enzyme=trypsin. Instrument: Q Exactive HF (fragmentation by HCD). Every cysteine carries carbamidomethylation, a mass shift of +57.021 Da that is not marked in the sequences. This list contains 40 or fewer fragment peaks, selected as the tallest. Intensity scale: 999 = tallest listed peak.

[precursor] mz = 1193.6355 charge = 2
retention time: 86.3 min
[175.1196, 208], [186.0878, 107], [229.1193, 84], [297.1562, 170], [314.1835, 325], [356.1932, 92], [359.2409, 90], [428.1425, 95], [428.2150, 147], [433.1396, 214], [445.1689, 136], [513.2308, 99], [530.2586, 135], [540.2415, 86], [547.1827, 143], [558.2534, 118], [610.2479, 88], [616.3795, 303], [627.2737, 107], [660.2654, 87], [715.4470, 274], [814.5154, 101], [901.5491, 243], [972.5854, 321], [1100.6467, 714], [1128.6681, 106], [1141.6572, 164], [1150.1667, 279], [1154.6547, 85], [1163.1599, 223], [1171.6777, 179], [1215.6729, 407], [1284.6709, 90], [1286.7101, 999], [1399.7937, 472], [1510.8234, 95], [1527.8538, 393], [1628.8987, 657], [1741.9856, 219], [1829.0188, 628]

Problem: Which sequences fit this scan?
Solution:
#1 NASDGISLTQIADGAASVVGSLLAR - 99%

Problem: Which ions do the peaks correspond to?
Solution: 175.1196: y1 | 186.0878: b2 | 359.2409: y3 | 428.1425: b5-NH3 | 428.2150: internal QIAD | 445.1689: b5 | 530.2586: a6 | 540.2415: b6-H2O | 558.2534: b6 | 616.3795: y6 | 627.2737: b7-H2O | 715.4470: y7 | 814.5154: y8 | 901.5491: y9 | 972.5854: y10 | 1100.6467: y12 | 1215.6729: y13 | 1286.7101: y14 | 1399.7937: y15 | 1510.8234: y16-NH3 | 1527.8538: y16 | 1628.8987: y17 | 1741.9856: y18 | 1829.0188: y19

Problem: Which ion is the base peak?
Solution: The peak at m/z 1286.7101 is y14: the last 14 residues (ADGAASVVGSLLAR), charge 1+.